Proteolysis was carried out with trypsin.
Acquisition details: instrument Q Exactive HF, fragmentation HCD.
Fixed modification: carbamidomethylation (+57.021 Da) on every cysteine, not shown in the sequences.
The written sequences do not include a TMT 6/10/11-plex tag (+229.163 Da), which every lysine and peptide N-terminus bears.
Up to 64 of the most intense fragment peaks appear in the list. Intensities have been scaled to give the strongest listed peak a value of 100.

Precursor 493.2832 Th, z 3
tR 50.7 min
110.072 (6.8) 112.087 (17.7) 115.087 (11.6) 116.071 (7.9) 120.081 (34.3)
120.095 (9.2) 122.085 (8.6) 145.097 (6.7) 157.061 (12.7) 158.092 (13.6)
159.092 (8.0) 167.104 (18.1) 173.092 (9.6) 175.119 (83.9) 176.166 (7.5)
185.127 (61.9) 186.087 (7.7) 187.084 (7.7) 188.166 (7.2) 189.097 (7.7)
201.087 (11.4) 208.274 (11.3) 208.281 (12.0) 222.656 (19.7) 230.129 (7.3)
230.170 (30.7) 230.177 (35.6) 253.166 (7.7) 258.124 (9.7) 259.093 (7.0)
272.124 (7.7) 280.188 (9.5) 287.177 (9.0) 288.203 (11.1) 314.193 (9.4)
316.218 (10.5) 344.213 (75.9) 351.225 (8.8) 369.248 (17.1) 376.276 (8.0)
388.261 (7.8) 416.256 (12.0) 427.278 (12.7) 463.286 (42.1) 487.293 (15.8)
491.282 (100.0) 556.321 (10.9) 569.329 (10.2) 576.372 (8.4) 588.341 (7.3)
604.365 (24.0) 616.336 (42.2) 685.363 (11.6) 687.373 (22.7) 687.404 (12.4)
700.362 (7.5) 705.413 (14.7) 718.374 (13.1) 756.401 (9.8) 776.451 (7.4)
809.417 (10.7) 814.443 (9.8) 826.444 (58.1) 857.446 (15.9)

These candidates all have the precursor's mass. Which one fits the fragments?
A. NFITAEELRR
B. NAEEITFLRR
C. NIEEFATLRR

It's A: NFITAEELRR.

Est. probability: 99%
Annotated peaks: 112.087: immonium R-NH3; 120.081: immonium F; 145.097: int. TA-CO; 158.092: y1-NH3; 173.092: int. TA; 175.119: y1; 201.087: int. AE; 222.656: y3 2+; 230.170: cleaved tag; 259.093: int. EE; 287.177: y4 2+; 314.193: y2-NH3; 316.218: a1; 344.213: b1; 427.278: y3-NH3; 463.286: a2; 491.282: b2; 556.321: y4-NH3; 576.372: a3; 604.365: b3; 685.363: y5-NH3; 687.404: b4-H2O; 705.413: b4; 756.401: y6-NH3; 776.451: b5; 857.446: y7-NH3